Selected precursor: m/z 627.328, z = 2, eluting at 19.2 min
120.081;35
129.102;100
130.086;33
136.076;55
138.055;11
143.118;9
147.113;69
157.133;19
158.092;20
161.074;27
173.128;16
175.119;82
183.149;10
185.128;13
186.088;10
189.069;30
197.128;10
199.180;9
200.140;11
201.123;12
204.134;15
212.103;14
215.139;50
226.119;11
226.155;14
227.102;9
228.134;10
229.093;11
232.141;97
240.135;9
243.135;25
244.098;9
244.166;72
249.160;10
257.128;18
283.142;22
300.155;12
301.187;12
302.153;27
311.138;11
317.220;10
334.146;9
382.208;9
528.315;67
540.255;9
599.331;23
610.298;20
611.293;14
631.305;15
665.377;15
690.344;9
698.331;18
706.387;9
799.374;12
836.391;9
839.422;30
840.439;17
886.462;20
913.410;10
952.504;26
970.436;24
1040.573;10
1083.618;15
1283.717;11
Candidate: GMILC[Propionamide]HPGQVK (90%)
Mods: propionamide on C5
Elemental formula: C54H92N16O14S2
Cleavages seen: 6 of 10
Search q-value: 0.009
Observed mass: 1252.641 Da
Residues the ladder does not order: G1-M2, P7-V10
Fragment ions:
129.102 → y1-H2O
147.113 → y1
528.315 → y5
130.086 → y1-NH3
189.069 → b2
839.422 → y7
161.074 → a2
302.153 → b3
952.504 → y8
283.142 → int(PGQ)
665.377 → y6
382.208 → int(PGQV)

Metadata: The digest was prepared with trypsin. Which instrument and fragmentation? Q Exactive HF and HCD.